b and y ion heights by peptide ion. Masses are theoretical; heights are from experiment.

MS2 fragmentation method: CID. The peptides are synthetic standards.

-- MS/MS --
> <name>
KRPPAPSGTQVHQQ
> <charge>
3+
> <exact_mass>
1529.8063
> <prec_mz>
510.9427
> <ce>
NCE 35
147.076 : 2.00 (y1)
240.158 : 4.00 (b4^2)
275.135 : 12.00 (y2)
285.203 : 5.00 (b2)
320.164 : 3.00 (y5^2)
324.203 : 13.00 (b6^2)
367.719 : 12.00 (b7^2)
370.688 : 5.00 (y6^2)
382.256 : 5.00 (b3)
396.230 : 8.00 (b8^2)
399.199 : 4.00 (y7^2)
412.194 : 11.00 (y3)
446.754 : 11.00 (b9^2)
479.309 : 7.00 (b4)
491.241 : 100.00 (y9^2)
511.262 : 1.00 (y4)
550.346 : 40.99 (b5)
560.317 : 9.00 (b11^2)
623.812 : 27.00 (y12^2)
628.847 : 74.02 (b12^2)
639.321 : 20.00 (y5)
647.399 : 2.00 (b6)
692.876 : 46.00 (b13^2)
701.863 : 25.00 (y13^2)
740.369 : 7.00 (y6)
791.452 : 2.00 (b8)
797.390 : 13.00 (y7)
884.422 : 14.00 (y8)
981.475 : 5.00 (y9)

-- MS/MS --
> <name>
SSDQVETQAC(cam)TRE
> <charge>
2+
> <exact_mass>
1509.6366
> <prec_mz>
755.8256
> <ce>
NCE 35
290.098 : 2.00 (b3)
304.162 : 11.00 (y2)
382.671 : 2.00 (y6^2)
405.209 : 17.00 (y3)
418.157 : 10.00 (b4)
517.225 : 23.00 (b5)
547.251 : 3.00 (y9^2)
565.240 : 50.00 (y4)
611.280 : 12.00 (y10^2)
636.277 : 66.02 (y5)
646.268 : 24.00 (b6)
668.794 : 11.00 (y11^2)
682.299 : 100.00 (b12^2)
712.310 : 8.00 (y12^2)
747.316 : 13.00 (b7)
764.336 : 24.00 (y6)
865.383 : 66.02 (y7)
875.374 : 24.00 (b8)
946.411 : 29.00 (b9)
994.426 : 93.99 (y8)
1093.494 : 26.00 (y9)
1106.442 : 13.00 (b10)
1207.490 : 9.00 (b11)
1221.553 : 2.00 (y10)

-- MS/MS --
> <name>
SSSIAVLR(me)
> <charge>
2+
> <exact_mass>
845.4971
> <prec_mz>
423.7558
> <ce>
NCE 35
175.071 : 18.99 (b2)
189.135 : 12.00 (y1)
262.103 : 4.00 (b3)
293.208 : 2.00 (y5^2)
302.219 : 22.00 (y2)
336.724 : 20.00 (y6^2)
375.187 : 28.00 (b4)
380.240 : 3.00 (y7^2)
401.287 : 45.00 (y3)
446.225 : 16.00 (b5)
472.324 : 100.00 (y4)
545.293 : 10.00 (b6)
585.408 : 20.00 (y5)
658.377 : 9.00 (b7)
672.440 : 52.00 (y6)

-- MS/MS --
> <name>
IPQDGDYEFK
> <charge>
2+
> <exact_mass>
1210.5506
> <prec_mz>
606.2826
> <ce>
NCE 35
211.144 : 2.00 (b2)
294.181 : 12.00 (y2)
454.230 : 3.00 (b4)
501.214 : 7.00 (y8^2)
549.741 : 100.00 (y9^2)
586.287 : 9.00 (y4)
626.278 : 5.00 (b6)
758.336 : 6.00 (y6)
873.362 : 11.00 (y7)
918.384 : 14.00 (b8)
1001.421 : 10.00 (y8)
1065.452 : 2.00 (b9)
1098.474 : 5.00 (y9)

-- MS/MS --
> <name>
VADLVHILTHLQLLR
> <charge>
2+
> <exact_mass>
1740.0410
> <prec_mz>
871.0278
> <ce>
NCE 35
286.140 : 4.00 (b3)
399.224 : 4.00 (b4)
401.287 : 4.00 (y3)
431.263 : 2.00 (b8^2)
440.772 : 2.00 (y7^2)
497.314 : 1.00 (y8^2)
498.292 : 8.00 (b5)
529.346 : 8.00 (y4)
553.856 : 4.00 (y9^2)
606.859 : 10.00 (b11^2)
622.385 : 33.01 (y10^2)
635.351 : 29.00 (b6)
642.430 : 16.00 (y5)
670.888 : 4.00 (b12^2)
671.919 : 9.00 (y11^2)
727.430 : 2.00 (b13^2)
728.462 : 24.00 (y12^2)
748.435 : 39.99 (b7)
779.489 : 25.00 (y6)
783.972 : 3.00 (b14^2)
785.975 : 7.00 (y13^2)
821.494 : 1.00 (y14^2)
861.519 : 54.00 (b8)
880.536 : 42.99 (y7)
962.567 : 7.00 (b9)
993.620 : 100.00 (y8)
1099.626 : 5.00 (b10)
1106.704 : 41.99 (y9)
1212.710 : 7.00 (b11)
1243.763 : 56.01 (y10)
1340.769 : 8.00 (b12)
1342.832 : 7.00 (y11)
1453.853 : 3.00 (b13)
1566.937 : 6.00 (b14)
1570.943 : 1.00 (y13)

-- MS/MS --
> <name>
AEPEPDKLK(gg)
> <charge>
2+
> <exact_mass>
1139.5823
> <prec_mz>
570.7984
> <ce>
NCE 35
427.182 : 2.00 (b4)
470.759 : 100.00 (y7^2)
714.414 : 11.00 (y5)
880.441 : 2.00 (b8)
940.510 : 3.00 (y7)

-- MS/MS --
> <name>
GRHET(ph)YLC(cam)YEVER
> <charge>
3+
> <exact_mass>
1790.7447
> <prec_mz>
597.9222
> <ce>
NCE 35
175.119 : 3.00 (y1)
214.130 : 1.00 (b2)
240.619 : 2.00 (b4^2)
266.640 : 1.00 (y4^2)
304.162 : 7.00 (y2)
331.126 : 4.00 (b5^2)
348.172 : 6.00 (y5^2)
351.189 : 4.00 (b3)
403.230 : 25.00 (y3)
412.658 : 6.00 (b6^2)
428.187 : 28.00 (y6^2)
469.200 : 60.99 (b7^2)
480.231 : 5.00 (b4)
484.729 : 10.00 (y7^2)
532.273 : 41.99 (y4)
549.215 : 73.00 (b8^2)
630.747 : 17.00 (b9^2)
661.245 : 2.00 (b5)
695.336 : 100.00 (y5)
721.289 : 1.00 (y10^2)
744.802 : 7.00 (b11^2)
789.818 : 3.00 (y11^2)
809.324 : 4.00 (b12^2)
824.309 : 10.00 (b6)
855.367 : 64.01 (y6)
937.393 : 15.00 (b7)
968.451 : 7.00 (y7)
1097.423 : 3.00 (b8)
1131.514 : 2.00 (y8)